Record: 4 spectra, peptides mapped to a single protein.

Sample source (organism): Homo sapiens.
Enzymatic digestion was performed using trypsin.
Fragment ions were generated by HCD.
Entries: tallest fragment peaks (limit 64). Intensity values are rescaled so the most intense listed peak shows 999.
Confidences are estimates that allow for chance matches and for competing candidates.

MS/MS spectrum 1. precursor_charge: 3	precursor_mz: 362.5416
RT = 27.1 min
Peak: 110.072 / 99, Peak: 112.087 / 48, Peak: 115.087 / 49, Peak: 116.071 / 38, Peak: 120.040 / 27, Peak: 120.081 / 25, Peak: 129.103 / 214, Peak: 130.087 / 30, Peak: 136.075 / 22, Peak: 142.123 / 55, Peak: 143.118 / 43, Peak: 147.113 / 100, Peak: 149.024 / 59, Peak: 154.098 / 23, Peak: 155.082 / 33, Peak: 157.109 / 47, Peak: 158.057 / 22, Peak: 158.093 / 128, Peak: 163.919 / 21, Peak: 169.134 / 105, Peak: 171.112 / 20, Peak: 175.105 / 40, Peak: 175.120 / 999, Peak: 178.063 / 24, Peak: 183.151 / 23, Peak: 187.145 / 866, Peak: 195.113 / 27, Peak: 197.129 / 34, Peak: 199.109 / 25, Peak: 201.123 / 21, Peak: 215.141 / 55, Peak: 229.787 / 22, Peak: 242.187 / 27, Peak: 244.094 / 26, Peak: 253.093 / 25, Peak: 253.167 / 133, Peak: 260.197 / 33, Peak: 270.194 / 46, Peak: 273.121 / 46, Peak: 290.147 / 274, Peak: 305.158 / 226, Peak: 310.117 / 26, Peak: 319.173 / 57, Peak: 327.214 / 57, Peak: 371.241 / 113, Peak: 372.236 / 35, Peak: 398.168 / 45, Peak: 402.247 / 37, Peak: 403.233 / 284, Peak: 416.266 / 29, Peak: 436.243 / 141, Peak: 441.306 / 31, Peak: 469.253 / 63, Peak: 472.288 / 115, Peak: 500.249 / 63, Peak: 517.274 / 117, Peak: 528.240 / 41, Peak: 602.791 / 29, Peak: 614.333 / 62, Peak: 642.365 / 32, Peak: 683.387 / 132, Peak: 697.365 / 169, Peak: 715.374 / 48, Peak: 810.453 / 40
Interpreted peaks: y1 175.12; a2 187.15; y3 403.23; y2 290.15; y6-18 697.37; y7^2 436.24; b6 683.39; y1-17 158.09; y4 517.27; b4 472.29; b3 371.24; y4-17 500.25; internal-RTPN 469.25; y5 614.33; b2 215.14; y6 715.37; immonium R-17 112.09; y1-18 157.11; y2-17 273.12; internal-IR 270.19; b2-18 197.13; internal-TP 199.11; internal-TP-28 171.11
Sequences that fit:
1) TIRTPNIDR (prob. 0.99)

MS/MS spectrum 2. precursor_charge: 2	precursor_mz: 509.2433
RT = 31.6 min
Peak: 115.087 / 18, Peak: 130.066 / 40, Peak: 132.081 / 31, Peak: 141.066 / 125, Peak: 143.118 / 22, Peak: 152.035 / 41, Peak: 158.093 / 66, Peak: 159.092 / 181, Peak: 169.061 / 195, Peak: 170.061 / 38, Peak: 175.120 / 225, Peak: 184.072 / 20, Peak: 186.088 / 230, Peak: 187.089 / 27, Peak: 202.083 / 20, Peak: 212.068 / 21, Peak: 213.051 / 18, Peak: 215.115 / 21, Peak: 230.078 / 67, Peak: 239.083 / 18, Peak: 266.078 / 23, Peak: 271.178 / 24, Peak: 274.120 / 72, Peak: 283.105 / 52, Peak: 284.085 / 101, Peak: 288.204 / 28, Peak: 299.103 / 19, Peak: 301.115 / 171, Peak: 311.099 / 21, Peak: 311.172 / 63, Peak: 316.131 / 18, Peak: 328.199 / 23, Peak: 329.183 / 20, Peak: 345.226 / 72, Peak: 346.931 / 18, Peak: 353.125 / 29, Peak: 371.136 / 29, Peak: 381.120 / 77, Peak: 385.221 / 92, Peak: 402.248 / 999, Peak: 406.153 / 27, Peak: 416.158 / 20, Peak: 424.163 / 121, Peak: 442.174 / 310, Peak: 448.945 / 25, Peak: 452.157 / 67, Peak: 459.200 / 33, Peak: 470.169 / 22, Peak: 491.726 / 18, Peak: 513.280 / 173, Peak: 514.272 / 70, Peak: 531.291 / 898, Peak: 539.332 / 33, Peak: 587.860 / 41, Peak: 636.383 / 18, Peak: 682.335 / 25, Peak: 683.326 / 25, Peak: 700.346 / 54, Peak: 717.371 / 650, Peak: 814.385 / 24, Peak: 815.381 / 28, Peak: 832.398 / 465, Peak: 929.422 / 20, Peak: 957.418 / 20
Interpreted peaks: y4 402.25; y5 531.29; y6 717.37; y7 832.40; b2 186.09; y1 175.12; b2-17 169.06; immonium W 159.09; y5-18 513.28; b3 301.12; b3-17 284.09; y4-17 385.22; y3 345.23; internal-NN[Deamidated] 230.08; a2 158.09; y6-17 700.35; b3-18 283.11; y2 288.20; y7-18 814.39; y2-17 271.18; y3-17 328.20; b4-17 470.17; internal-NN[Deamidated]W 416.16; internal-NN[Deamidated]-28 202.08; y8-17 929.42; internal-WE 316.13
Sequences that fit:
1) ANN[Deamidated]WEGGIR (prob. 0.99)

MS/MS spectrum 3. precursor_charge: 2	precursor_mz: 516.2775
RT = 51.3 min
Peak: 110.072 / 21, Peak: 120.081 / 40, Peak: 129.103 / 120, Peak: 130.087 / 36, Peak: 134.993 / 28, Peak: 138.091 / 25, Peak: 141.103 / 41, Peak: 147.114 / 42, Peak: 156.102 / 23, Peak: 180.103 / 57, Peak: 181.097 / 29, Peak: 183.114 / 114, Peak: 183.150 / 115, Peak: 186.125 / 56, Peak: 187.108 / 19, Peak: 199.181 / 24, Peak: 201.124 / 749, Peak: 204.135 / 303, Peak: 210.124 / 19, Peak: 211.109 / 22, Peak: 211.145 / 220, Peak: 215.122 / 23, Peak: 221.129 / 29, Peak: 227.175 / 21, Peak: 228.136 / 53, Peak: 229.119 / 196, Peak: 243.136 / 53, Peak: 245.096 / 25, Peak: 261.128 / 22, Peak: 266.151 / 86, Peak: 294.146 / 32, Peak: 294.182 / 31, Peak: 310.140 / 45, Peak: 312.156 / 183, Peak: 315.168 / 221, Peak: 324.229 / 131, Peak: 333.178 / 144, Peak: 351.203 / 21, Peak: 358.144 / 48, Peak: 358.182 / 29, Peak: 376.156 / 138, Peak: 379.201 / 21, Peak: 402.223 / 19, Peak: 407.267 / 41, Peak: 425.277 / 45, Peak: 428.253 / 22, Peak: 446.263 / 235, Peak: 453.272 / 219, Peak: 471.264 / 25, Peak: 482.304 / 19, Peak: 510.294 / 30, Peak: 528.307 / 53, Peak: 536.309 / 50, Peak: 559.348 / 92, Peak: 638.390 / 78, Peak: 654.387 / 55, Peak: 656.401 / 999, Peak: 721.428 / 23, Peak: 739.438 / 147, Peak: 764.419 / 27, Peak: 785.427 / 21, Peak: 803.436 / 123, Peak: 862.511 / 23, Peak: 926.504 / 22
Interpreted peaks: y6 656.40; a2 201.12; y2 204.14; y4 446.26; y3-18 315.17; internal-PL 211.15; internal-PLLE 453.27; b2 229.12; b3-64 312.16; y7-64 739.44; y3 333.18; b3 376.16; internal-PLL 324.23; y7 803.44; y1-18 129.10; internal-PL-28 183.15; y5 559.35; y6-18 638.39; y2-18 186.13; internal-LE 243.14; b3-18 358.14; y1 147.11; y1-17 130.09; internal-PLLEG 510.29; internal-LM[Oxidation]P 358.18; b7-64 764.42; internal-LM[Oxidation]PL 471.26; internal-M[Oxidation]P 245.10; internal-LL-28 199.18; y4-17^2 215.12; internal-LM[Oxidation] 261.13; b2-18 211.11; y4-18 428.25; y7-18 785.43; internal-LL 227.18; y2-17 187.11; y7^2 402.22
Sequences that fit:
1) DLM[Oxidation]PLLEGK (prob. 0.99)

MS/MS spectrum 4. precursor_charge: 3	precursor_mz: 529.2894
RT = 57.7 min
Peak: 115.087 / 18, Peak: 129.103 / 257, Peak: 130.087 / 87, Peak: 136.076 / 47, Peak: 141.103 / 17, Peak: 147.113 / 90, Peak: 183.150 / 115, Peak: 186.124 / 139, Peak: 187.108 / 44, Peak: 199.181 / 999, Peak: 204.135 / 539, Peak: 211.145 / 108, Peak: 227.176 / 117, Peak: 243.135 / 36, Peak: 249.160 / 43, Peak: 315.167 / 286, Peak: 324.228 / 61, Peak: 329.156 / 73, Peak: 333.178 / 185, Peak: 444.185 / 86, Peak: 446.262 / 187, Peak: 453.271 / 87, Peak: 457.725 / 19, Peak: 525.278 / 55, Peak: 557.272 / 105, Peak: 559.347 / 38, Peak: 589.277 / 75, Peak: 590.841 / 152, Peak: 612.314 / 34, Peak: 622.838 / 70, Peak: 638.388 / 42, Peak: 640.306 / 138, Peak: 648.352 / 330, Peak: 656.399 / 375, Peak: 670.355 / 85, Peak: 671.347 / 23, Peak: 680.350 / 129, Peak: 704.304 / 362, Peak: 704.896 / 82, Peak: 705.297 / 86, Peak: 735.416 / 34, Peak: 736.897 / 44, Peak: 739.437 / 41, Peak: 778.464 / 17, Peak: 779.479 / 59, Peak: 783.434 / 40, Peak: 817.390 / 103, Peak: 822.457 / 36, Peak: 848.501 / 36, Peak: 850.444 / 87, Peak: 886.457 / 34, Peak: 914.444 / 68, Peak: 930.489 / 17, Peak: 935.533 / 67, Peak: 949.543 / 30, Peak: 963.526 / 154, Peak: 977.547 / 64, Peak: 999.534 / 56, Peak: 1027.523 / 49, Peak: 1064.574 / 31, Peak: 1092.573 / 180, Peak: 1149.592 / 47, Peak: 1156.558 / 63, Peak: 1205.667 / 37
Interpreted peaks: a2 199.18; y2 204.14; y6 656.40; y12-64^2 648.35; y3-18 315.17; y1-18 129.10; y4 446.26; y3 333.18; b9-64 963.53; y11-64^2 590.84; y2-18 186.12; y12^2 680.35; b2 227.18; internal-PL-28 183.15; internal-PL 211.15; y1 147.11; y1-17 130.09; internal-PLLE 453.27; internal-DGRD 444.19; b6 670.36; y13-64^2 704.90; internal-DGR 329.16; y11^2 622.84; internal-PLL 324.23; a9 999.53; b9 1027.52; y2-17 187.11; y13^2 736.90; y6-18 638.39; y7-64 739.44; b7 783.43; y5 559.35; internal-LE 243.14; y12-18^2 671.35
Sequences that fit:
1) IIDGRDLM[Oxidation]PLLEGK (prob. 0.90)

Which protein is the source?
Steryl-sulfatase (STS, P08842).

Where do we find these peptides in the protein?
TIRTPNIDR (49-57), ANNWEGGIR (369-377), IIDGRDLMPLLEGK (420-433), DLMPLLEGK (425-433).

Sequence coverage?
Coverage = 32/583 residues = 5%.